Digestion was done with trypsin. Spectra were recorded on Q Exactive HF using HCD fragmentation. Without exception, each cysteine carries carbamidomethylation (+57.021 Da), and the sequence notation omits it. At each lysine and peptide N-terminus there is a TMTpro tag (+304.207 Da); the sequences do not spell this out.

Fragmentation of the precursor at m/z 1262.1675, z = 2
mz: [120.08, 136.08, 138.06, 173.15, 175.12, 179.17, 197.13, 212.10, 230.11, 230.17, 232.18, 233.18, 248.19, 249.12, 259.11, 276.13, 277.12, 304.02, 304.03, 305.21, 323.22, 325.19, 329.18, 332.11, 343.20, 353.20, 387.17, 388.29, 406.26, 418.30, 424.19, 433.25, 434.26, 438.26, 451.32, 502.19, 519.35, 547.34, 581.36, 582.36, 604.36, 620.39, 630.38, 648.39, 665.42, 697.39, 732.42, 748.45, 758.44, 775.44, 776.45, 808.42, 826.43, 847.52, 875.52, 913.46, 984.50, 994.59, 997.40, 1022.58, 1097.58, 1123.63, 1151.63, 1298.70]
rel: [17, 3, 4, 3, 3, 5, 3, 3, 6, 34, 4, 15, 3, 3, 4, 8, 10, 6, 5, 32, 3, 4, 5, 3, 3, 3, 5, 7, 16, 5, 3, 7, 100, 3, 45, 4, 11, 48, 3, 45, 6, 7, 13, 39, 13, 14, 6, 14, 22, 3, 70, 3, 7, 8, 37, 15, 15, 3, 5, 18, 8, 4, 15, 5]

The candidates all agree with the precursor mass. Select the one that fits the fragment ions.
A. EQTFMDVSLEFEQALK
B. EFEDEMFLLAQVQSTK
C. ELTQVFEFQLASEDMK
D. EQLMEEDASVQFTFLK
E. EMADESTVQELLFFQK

Candidate C. b and y ion matches: 2 for A, 3 for B, 15 for C, 2 for D and 2 for E.

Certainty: 99%
Fragment matches: 120.08 immonium F, 212.10 int TQ-H2O, 230.11 int TQ, 249.12 int FE-CO, 259.11 int FE-H2O, 276.13 int FQ, 277.12 int FE, 305.21 whole tag, 325.19 int LTQ-H2O, 329.18 int TQV, 332.11 int SED, 343.20 int LTQ, 406.26 a1, 424.19 int FEF, 434.26 b1, 451.32 y1, 519.35 a2, 547.34 b2, 582.36 y2, 620.39 a3, 630.38 b3-H2O, 648.39 b3, 697.39 y3, 748.45 a4, 758.44 b4-H2O, 776.45 b4, 808.42 y4-H2O, 826.43 y4, 847.52 a5, 875.52 b5, 913.46 y5, 984.50 y6, 994.59 a6, 1022.58 b6, 1097.58 y7, 1123.63 a7, 1151.63 b7, 1298.70 b8